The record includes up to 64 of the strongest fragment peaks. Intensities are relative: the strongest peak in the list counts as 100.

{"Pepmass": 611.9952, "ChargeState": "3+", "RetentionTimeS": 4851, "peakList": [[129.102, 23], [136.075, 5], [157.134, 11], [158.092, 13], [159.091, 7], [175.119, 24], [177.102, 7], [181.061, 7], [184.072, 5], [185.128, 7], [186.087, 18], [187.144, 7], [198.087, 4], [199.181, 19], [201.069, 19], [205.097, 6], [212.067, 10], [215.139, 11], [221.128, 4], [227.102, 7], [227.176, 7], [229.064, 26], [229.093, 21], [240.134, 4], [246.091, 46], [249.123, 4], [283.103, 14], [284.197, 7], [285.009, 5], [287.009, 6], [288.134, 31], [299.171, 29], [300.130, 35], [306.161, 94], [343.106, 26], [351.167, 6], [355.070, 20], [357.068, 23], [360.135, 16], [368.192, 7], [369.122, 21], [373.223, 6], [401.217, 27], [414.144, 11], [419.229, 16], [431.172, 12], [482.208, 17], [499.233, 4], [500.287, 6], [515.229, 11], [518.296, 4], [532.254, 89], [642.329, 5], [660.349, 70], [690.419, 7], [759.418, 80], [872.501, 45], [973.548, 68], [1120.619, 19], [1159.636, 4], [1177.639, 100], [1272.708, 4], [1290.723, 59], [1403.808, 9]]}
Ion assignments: 175.119 y_1 +R | 306.161 y_2 +M | 532.254 y_4 +PE | 660.349 y_5 +K | 759.418 y_6 +V | 872.501 y_7 +L | 973.548 y_8 +T | 1120.619 y_9 +F | 1177.639 y_10 +G | 1290.723 y_11 +I | 1403.808 y_12 +I | 246.091 b_2 +MN | 360.135 b_3 +N | 431.172 b_4 +A | 158.092 y_1-NH3 | 515.229 y_4-NH3 | 1159.636 y_10-H2O | 1272.708 y_11-H2O | 229.064 b_2-NH3 | 343.106 b_3-NH3 | 414.144 b_4-NH3 | 157.134 int(AI-CO) | 177.102 int(GF-CO) | 185.128 int(AI) | 186.087 int(NA) | 187.144 int(TL-CO) | 199.181 int(II-CO) | 205.097 int(GF) | 215.139 int(TL) | 221.128 int(FT-CO) | 227.102 int(PE) | 227.176 int(II) | 229.093 int(NN) | 249.123 int(FT) | 284.197 int(IIG) | 299.171 int(NAI) | 300.130 int(NNA) | 419.229 int(IGFT)
Peptide candidates:
- MNNAIIGFTLVKPEMR: 99%
Theoretical neutral mass: 1832.9641 Da
Error: -0.2 ppm
Intensity explained: 78%
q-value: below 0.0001
From protein: Putative pyruvate, phosphate dikinase regulatory protein (BG04_1536, A0A0B6AGQ5)
Measured neutral mass: 1832.964 Da

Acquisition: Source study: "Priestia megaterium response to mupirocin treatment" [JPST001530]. The sample is from Priestia megaterium NBRC 15308 = ATCC 14581. Sample conditions: strain: NBRC 15308 (ATCC 14581). The proteins were cleaved with trypsin. Data acquired on Q Exactive.